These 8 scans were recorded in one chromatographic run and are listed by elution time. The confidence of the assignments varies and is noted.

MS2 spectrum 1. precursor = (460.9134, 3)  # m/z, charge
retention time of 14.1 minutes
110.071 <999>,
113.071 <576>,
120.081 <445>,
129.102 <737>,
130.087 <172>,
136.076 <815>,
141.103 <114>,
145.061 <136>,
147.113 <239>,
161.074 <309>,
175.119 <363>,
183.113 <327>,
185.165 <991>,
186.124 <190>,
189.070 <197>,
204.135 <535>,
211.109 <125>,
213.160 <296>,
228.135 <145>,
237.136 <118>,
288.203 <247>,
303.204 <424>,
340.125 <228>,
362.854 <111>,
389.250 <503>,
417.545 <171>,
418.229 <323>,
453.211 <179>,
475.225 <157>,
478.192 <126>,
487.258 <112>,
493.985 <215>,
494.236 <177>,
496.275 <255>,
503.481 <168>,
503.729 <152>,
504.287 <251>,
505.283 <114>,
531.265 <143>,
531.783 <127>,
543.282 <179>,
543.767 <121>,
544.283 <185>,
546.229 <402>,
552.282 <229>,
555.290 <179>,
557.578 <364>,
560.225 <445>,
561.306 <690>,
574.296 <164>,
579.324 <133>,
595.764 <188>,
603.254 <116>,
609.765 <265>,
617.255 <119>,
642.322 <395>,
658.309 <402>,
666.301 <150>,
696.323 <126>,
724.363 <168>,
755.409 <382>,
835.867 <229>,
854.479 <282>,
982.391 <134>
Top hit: VHSGVVVEVEGNR
Confidence: highly likely, 90%
Competing matches: none close
Calculated monoisotopic mass: 1379.7157 Da; Precursor mass error: +1.9 ppm; Protein: Conserved archaeal protein (MMP0270, Q6M0K0); Taxon: Methanococcus maripaludis
Fragment matches:
* 110.071 = imm H
* 175.119 = y1
* 574.296 = y5
* 475.225 = y4
* 579.324 = b6
* 237.136 = b2

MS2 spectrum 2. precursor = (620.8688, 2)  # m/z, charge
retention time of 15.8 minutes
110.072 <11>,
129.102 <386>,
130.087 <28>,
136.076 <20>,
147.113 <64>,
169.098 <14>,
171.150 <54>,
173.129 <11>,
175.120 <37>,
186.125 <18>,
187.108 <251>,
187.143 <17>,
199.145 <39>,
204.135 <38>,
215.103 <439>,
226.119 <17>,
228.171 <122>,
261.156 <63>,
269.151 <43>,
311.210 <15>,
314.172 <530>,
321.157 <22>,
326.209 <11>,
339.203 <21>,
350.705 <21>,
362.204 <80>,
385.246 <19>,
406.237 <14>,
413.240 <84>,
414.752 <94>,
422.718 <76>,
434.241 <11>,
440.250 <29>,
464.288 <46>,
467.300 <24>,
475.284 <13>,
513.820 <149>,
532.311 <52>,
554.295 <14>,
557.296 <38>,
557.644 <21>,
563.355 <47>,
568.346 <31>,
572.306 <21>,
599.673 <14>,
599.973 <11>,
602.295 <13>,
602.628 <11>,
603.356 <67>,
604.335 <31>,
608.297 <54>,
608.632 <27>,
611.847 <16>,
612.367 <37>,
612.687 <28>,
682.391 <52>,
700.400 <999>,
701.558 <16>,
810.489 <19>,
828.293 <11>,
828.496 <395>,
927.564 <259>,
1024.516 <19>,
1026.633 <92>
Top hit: DVVVKPAGLTGGK
Confidence: almost certain, 99%
Competing matches: none close
Calculated monoisotopic mass: 1239.7187 Da; Precursor mass error: +3.5 ppm; Protein: Phosphoribosylamine--glycine ligase (purD, Q6M079); Taxon: Methanococcus maripaludis
Fragment matches:
* 700.400 = y8
* 314.172 = b3
* 215.103 = b2
* 828.496 = y9
* 129.102 = y1-H2O
* 927.564 = y10
* 187.108 = a2
* 513.820 = y11++
* 228.171 = int(VK)
* 414.752 = y9++
* 1026.633 = y11
* 413.240 = b4
* 362.204 = y4
* 147.113 = y1
* 261.156 = y3
* 171.150 = int(VV-CO)
* 682.391 = y8-H2O
* 532.311 = y6
* 563.355 = y12++
* 464.288 = y10++
* 199.145 = int(VV)
* 204.135 = y2
* 440.250 = int(PAGLT)
* 130.087 = y1-NH3
* 350.705 = y8++
* 339.203 = int(PAGL)
* 810.489 = y9-H2O
* 385.246 = a4
* 186.125 = y2-H2O
* 226.119 = int(PAG)
* 406.237 = y9-NH3++
* 169.098 = int(PA)
* 475.284 = y5

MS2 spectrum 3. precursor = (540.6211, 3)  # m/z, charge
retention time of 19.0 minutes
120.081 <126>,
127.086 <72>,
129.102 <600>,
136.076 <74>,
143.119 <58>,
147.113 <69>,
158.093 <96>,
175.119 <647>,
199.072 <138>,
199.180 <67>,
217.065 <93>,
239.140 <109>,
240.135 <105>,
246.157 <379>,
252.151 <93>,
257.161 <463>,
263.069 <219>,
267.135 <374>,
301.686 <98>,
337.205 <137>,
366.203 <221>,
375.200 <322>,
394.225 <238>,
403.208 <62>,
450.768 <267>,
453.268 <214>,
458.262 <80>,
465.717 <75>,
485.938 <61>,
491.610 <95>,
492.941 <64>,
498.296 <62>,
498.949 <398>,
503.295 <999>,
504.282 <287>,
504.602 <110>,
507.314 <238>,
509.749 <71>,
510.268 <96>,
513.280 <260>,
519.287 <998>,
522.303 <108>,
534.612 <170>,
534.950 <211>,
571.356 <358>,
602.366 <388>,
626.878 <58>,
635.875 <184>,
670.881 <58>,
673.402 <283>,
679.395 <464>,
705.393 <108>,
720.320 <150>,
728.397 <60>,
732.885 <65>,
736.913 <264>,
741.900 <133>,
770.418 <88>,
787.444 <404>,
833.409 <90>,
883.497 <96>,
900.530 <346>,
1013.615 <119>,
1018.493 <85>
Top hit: M[+15.9949]DSEKILNAVKEAR
Confidence: almost certain, 99%
Competing matches: none close
Calculated monoisotopic mass: 1618.8349 Da; Precursor mass error: +4.1 ppm; Protein: Large ribosomal subunit protein uL1 (rpl1, Q6M0L0); Taxon: Methanococcus maripaludis
Fragment matches:
* 503.295 = y4
* 519.287 = p-CH4SO+++
* 175.119 = y1
* 679.395 = y12++
* 787.444 = y7
* 602.366 = y5
* 246.157 = y2
* 571.356 = y10++
* 900.530 = y8
* 375.200 = y3
* 673.402 = y6
* 450.768 = y8++
* 736.913 = y13++
* 507.314 = y9++
* 394.225 = y7++
* 263.069 = b2
* 453.268 = y12+++
* 534.950 = p-NH3+++
* 635.875 = y11++
* 534.612 = p-H2O+++
* 720.320 = b6
* 199.072 = b2-CH4SO
* 337.205 = y6++
* 1013.615 = y9
* 301.686 = y5++
* 158.093 = y1-NH3
* 883.497 = y8-NH3
* 491.610 = y13+++
* 252.151 = y4++
* 833.409 = b7
* 770.418 = y7-NH3
* 1018.493 = b9
* 458.262 = int(SEKI)
* 465.717 = b8-NH3++
* 509.749 = b9++
* 728.397 = y13-NH3++
* 670.881 = y12-NH3++
* 626.878 = y11-H2O++

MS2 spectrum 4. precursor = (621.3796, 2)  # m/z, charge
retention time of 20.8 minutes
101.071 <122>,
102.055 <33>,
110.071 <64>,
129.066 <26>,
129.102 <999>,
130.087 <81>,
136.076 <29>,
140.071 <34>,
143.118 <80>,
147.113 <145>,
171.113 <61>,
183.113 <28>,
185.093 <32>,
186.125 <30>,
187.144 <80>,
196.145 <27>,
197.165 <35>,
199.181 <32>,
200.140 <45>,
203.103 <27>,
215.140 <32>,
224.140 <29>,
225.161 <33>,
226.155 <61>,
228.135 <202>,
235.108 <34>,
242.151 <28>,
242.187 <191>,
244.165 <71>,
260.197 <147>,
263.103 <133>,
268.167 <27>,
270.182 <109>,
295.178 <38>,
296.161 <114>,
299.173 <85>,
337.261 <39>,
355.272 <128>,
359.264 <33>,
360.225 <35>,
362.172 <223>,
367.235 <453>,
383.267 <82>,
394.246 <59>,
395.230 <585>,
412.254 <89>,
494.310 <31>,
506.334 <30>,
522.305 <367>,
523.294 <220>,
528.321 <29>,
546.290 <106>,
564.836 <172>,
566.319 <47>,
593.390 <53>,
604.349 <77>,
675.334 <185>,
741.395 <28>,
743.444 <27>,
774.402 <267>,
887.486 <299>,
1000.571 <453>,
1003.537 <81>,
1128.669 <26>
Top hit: IKLLVEGENVK
Confidence: almost certain, 99%
Competing matches: none close
Calculated monoisotopic mass: 1240.7391 Da; Precursor mass error: +4.5 ppm; Protein: Energy conserving hydrogenase A large subunit (ehaO, Q6LX90); Taxon: Methanococcus maripaludis
Fragment matches:
* 129.102 = y1-H2O
* 1000.571 = y9
* 887.486 = y8
* 774.402 = y7
* 242.187 = b2
* 675.334 = y6
* 564.836 = y10++
* 147.113 = y1
* 355.272 = b3
* 546.290 = y5
* 130.087 = y1-NH3
* 337.261 = b3-H2O
* 360.225 = y3
* 225.161 = b2-NH3
* 102.055 = imm E
* 1128.669 = y10

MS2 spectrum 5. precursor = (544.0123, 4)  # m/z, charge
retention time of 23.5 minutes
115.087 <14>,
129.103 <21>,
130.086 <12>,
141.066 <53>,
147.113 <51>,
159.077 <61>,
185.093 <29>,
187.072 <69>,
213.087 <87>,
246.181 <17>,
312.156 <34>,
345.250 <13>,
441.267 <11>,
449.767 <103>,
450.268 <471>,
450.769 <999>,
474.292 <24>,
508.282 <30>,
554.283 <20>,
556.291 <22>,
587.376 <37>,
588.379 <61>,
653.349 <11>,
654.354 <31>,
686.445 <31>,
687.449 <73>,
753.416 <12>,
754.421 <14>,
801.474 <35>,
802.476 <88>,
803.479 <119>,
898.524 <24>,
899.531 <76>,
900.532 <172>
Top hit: no peptide assigned
Some peaks fit a peptide that may have been co-isolated: ADPDVIEVVK/2 at m/z 542.80, with y1 147.113, b2 187.072, y2 246.181, y3 345.250, y4 474.292, y5 587.376, y6 686.445, y7 801.474, y8 898.524

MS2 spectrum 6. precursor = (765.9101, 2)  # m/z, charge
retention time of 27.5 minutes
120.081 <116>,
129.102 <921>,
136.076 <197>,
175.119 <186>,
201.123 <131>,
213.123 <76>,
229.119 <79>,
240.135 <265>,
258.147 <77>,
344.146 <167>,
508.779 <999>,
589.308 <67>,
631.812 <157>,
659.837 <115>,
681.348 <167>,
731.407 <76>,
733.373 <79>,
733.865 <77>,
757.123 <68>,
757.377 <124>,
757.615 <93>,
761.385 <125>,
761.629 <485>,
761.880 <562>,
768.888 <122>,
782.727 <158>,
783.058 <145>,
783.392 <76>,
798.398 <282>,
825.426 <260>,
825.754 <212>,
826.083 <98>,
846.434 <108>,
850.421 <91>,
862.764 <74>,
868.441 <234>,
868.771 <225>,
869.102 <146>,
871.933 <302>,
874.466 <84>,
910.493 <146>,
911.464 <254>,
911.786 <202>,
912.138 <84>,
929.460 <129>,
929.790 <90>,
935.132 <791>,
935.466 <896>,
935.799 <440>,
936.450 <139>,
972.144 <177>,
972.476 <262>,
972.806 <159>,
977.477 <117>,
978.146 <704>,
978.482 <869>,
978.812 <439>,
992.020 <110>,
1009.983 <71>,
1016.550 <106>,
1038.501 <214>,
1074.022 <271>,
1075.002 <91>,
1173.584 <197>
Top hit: DLDLSLNIEKNEK
Confidence: highly likely, 90%
Competing matches: none close
Calculated monoisotopic mass: 1529.7937 Da; Precursor mass error: +7.8 ppm; Protein: 2-oxoglutarate synthase subunit KorA (MMP0306, Q6M0G5); Taxon: Methanococcus maripaludis
Fragment matches:
* 129.102 = y1-H2O
* 344.146 = b3
* 201.123 = a2
* 757.377 = p-NH3++
* 874.466 = y7
* 229.119 = b2
* 258.147 = y2-H2O

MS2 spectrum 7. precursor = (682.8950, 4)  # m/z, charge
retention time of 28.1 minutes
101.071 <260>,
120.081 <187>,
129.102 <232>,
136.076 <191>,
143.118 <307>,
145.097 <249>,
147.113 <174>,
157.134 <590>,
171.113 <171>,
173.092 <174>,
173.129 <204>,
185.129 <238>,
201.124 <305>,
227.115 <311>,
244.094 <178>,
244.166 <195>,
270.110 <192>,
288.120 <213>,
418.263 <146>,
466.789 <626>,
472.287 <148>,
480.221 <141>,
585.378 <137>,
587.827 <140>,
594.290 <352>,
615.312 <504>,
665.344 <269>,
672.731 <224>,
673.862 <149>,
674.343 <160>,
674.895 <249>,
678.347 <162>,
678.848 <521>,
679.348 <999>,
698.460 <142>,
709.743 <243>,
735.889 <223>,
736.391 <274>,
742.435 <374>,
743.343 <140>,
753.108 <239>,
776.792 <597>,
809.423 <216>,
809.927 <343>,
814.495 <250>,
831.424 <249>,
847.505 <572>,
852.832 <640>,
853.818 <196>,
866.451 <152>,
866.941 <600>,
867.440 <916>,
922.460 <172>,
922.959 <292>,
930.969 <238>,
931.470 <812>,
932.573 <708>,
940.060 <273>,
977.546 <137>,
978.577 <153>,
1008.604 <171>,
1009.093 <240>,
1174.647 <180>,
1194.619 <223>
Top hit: ATDLAIQHGKPISLIDRPINVTLSR
Confidence: highly likely, 90%
Competing matches: none close
Calculated monoisotopic mass: 2727.5395 Da; Precursor mass error: +4.2 ppm; Protein: TraB family (MMP0277, Q6M0J3); Taxon: Methanococcus maripaludis
Fragment matches:
* 852.832 = y23+++
* 776.792 = y21+++
* 847.505 = y15++
* 742.435 = y13++
* 940.060 = y17++
* 101.071 = imm Q
* 814.495 = y22+++
* 145.097 = a2
* 753.108 = y20+++
* 672.731 = y18+++
* 288.120 = b3
* 270.110 = b3-H2O
* 173.092 = b2

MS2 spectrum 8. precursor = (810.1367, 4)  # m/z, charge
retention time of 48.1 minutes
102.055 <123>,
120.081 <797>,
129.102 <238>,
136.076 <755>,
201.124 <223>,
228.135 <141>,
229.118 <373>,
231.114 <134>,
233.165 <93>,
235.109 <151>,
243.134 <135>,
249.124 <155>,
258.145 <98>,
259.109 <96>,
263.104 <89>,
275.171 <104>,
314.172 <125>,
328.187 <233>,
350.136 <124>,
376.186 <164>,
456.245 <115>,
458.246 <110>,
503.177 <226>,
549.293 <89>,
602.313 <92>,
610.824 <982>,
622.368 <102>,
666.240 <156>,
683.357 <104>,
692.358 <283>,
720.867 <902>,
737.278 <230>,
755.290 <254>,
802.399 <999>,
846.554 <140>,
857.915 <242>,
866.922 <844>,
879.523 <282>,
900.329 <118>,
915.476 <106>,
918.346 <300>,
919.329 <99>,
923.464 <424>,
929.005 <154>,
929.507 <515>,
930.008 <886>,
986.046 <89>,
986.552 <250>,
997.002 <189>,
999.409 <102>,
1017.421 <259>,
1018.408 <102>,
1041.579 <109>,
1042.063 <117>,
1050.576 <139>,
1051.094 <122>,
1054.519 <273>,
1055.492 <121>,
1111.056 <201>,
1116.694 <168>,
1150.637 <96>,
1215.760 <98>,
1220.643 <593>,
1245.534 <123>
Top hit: EFEDYAYVLDFLEYGYPEDTRPLHQK
Confidence: almost certain, 99%
Competing matches: none close
Calculated monoisotopic mass: 3236.4979 Da; Precursor mass error: +6.1 ppm; Protein: Conserved hypothetical archaeal protein (MMP0091, Q6M127); Taxon: Methanococcus maripaludis
Fragment matches:
* 802.399 = y13++
* 610.824 = y10++
* 720.867 = y12++
* 866.922 = y14++
* 120.081 = imm F
* 136.076 = imm Y
* 1220.643 = y10
* 923.464 = y15++
* 229.118 = int(LD)
* 918.346 = b7
* 692.358 = y11++
* 879.523 = y7
* 1054.519 = y17++
* 1017.421 = b8
* 755.290 = b6
* 857.915 = y14-H2O++
* 129.102 = y1-H2O
* 328.187 = int(VLD)
* 737.278 = b6-H2O
* 503.177 = b4-H2O
* 201.124 = int(LD-CO)
* 1111.056 = y18++
* 997.002 = y16++
* 376.186 = int(LDF)
* 666.240 = b5-H2O
* 249.124 = a2
* 235.109 = int(YA)
* 243.134 = int(LE)
* 350.136 = int(DYA)
* 102.055 = a1
* 1245.534 = b10
* 275.171 = y2
* 683.357 = y11-H2O++
* 622.368 = y5
* 999.409 = b8-H2O
* 258.145 = y2-NH3
* 259.109 = b2-H2O
* 602.313 = y10-NH3++
* 263.104 = int(DF)

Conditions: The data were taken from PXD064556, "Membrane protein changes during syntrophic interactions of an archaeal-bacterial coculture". Organisms in this study: Nitratidesulfovibrio vulgaris str. Hildenborough and Methanococcus maripaludis S2. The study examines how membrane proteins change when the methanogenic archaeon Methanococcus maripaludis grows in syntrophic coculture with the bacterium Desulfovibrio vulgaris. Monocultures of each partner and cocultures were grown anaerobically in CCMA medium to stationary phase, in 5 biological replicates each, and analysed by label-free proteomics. The sample: treatment: monoculture; material: whole cells; medium: CCMA medium, anaerobic, 37 °C; time: stationary phase. Digestion: trypsin. Mass spectrometer Orbitrap Exploris 480, fragmentation HCD.